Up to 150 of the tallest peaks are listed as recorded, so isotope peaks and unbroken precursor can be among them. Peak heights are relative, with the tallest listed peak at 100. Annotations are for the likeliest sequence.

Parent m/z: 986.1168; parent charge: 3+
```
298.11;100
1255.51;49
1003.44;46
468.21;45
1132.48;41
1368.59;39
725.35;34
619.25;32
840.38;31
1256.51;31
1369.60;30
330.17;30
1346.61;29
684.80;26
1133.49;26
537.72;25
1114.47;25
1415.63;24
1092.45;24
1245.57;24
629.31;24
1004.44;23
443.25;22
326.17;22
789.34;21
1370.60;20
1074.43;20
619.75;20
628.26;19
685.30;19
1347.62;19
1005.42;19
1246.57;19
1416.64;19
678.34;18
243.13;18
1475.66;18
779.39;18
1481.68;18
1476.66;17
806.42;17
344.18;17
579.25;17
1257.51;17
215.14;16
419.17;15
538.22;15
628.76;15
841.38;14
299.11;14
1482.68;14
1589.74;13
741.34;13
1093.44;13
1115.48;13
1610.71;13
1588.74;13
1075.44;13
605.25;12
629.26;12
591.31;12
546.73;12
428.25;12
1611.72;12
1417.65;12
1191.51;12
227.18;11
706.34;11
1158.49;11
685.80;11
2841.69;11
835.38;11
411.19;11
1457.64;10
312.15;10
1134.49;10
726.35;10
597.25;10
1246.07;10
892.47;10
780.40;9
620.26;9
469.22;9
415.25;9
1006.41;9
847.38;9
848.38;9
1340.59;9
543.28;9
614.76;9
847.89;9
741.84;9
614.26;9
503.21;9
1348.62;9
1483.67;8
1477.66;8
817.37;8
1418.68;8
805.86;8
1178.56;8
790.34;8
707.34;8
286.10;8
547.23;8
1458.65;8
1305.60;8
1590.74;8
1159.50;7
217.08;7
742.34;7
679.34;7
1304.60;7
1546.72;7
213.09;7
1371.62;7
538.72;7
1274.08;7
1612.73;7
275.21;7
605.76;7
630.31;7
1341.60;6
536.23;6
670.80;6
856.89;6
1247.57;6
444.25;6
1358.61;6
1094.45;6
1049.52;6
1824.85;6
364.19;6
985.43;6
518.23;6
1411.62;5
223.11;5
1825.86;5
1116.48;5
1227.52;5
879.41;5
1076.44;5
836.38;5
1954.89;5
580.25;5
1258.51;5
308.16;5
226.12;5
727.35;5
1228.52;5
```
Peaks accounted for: [(298.11, "y2+ +C(triox)K"), (411.19, "y3+ +I"), (468.21, "y4+ +G"), (597.25, "y5+ +E"), (725.35, "y6+ +K"), (840.38, "y7+ +D"), (1003.44, "y8+ +Y"), (1132.48, "y9+ +E"), (1245.57, "y10+ +I"), (1346.61, "y11+ +T"), (1475.66, "y12+ +E"), (1588.74, "y13+ +L"), (419.17, "b3+ +M(ox)RD"), (629.31, "b5+ +PL"), (789.34, "b6+ +C(cam)"), (503.21, "b8++ +SE"), (1092.45, "b9+ +S"), (546.73, "b9++"), (1255.51, "b10+ +Y"), (628.26, "b10++"), (1368.59, "b11+ +L"), (684.80, "b11++"), (1481.68, "b12+ +L"), (741.34, "b12++"), (1610.71, "b13+ +E"), (805.86, "b13++"), (1824.85, "b15+ +TI"), (579.25, "y5-H2O+"), (1114.47, "y9-H2O+"), (1457.64, "y12-H2O+"), (1074.43, "b9-H2O+"), (537.72, "b9-H2O++"), (1191.51, "b10-CH4SO+"), (619.25, "b10-H2O++"), (1304.60, "b11-CH4SO+"), (1546.72, "b13-CH4SO+"), (847.38, "b14-H2O++"), (1340.59, "a11+"), (213.09, "int DP"), (215.14, "int TI"), (217.08, "int SE"), (227.18, "int LL"), (243.13, "int LE"), (326.17, "int DPL"), (344.18, "int LET"), (364.19, "int SYL"), (428.25, "int KEGI"), (536.23, "int EYDK"), (299.11, "y2+ 13C"), (469.22, "y4+ 13C"), (538.22, "b9-H2O++ 13C"), (538.72, "b9-H2O++ 13C2"), (547.23, "b9++ 13C"), (580.25, "y5-H2O+ 13C"), (619.75, "b10-H2O++ 13C"), (620.26, "b10-H2O++ 13C2"), (628.76, "b10++ 13C"), (629.26, "b10++ 13C2"), (630.31, "b5+ 13C"), (685.30, "b11++ 13C"), (685.80, "b11++ 13C2"), (726.35, "y6+ 13C"), (727.35, "y6+ 13C2"), (741.84, "b12++ 13C"), (742.34, "b12++ 13C2"), (790.34, "b6+ 13C"), (841.38, "y7+ 13C"), (847.89, "b14-H2O++ 13C"), (848.38, "b14-H2O++ 13C2"), (1004.44, "y8+ 13C"), (1075.44, "b9-H2O+ 13C"), (1076.44, "b9-H2O+ 13C2"), (1093.44, "b9+ 13C"), (1094.45, "b9+ 13C2"), (1115.48, "y9-H2O+ 13C"), (1116.48, "y9-H2O+ 13C2"), (1133.49, "y9+ 13C"), (1134.49, "y9+ 13C2"), (1246.57, "y10+ 13C"), (1247.57, "y10+ 13C2"), (1256.51, "b10+ 13C"), (1257.51, "b10+ 13C2"), (1258.51, "b10+ 13C3"), (1305.60, "b11-CH4SO+ 13C"), (1341.60, "a11+ 13C"), (1347.62, "y11+ 13C"), (1348.62, "y11+ 13C2"), (1369.60, "b11+ 13C"), (1370.60, "b11+ 13C2"), (1458.65, "y12-H2O+ 13C"), (1476.66, "y12+ 13C"), (1477.66, "y12+ 13C2"), (1482.68, "b12+ 13C"), (1483.67, "b12+ 13C2"), (1589.74, "y13+ 13C"), (1590.74, "y13+ 13C2"), (1611.72, "b13+ 13C"), (1612.73, "b13+ 13C2"), (1825.86, "b15+ 13C")]
Match: M(ox)RDPLC(cam)SESYLLETIEYDKEGIC(triox)K
Assignment confidence: 90%
Mods: oxidation on M1, carbamidomethylation on C6 and trioxidation on C23 | Monoisotopic mass: 2955.3188 Da | Precursor mass error: +3.3 ppm | Share of listed intensity explained: 76% | Backbone bonds with an ion: 18 of 23 | Source protein: DUF1911 domain-containing protein (Cthe_1196, A3DEP9) | Protein positions: 1-24 | Organism: Acetivibrio thermocellus | Precursor neutral mass: 2955.329 Da | Order taken from the database: M1-D3, P4-L5, S7-E8, C23-K24

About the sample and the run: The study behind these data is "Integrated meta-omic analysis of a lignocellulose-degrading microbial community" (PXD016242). Cleaved with trypsin. Fragment spectra were generated by HCD and measured on Q Exactive.